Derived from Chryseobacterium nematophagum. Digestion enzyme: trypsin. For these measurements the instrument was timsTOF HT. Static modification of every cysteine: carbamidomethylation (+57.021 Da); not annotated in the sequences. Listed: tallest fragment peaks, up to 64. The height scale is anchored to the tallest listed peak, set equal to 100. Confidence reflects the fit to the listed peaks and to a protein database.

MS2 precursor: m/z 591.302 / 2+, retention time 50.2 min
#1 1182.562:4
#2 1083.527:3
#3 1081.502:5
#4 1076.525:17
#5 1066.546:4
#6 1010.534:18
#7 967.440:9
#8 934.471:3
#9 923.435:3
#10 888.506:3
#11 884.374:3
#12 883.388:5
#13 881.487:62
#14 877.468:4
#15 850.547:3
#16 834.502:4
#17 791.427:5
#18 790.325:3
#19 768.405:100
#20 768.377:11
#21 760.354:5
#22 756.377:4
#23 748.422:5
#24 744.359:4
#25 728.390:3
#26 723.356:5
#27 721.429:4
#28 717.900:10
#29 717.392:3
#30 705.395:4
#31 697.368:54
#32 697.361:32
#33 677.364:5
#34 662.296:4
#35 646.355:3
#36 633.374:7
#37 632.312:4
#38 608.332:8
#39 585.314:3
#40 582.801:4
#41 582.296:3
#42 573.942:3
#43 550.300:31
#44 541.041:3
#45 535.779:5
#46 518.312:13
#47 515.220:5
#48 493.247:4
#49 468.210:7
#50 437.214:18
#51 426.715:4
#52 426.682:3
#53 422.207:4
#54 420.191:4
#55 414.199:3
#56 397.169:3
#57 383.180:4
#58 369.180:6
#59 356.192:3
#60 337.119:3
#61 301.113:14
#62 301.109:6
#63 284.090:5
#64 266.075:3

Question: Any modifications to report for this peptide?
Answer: Negative.

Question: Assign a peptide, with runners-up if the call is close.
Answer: NGELAFIFDR
Conf.: 0.99
Other possibilities: -

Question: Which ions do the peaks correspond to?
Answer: 284.090 b3-NH3 | 301.113 b3 | 397.169 b4-NH3 | 414.199 b4 | 420.191 y3-NH3 | 437.214 y3 | 468.210 b5-NH3 | 550.300 y4 | 582.296 parent-H2O++ | 582.801 parent-H2O++ iso1 | 632.312 b6 | 697.368 y5 | 768.405 y6 | 881.487 y7 | 1010.534 y8

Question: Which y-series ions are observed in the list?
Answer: y3, y4, y5, y6, y7 and y8.

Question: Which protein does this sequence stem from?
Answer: Probable transcriptional regulatory protein D1632_04175 (D1632_04175, A0A3M7LF70), residues 124 to 133 (shared; other genes: 1).

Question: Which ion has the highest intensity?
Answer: Ion y6 is the peak at m/z 768.405: the last 6 residues (AFIFDR), charge 1+.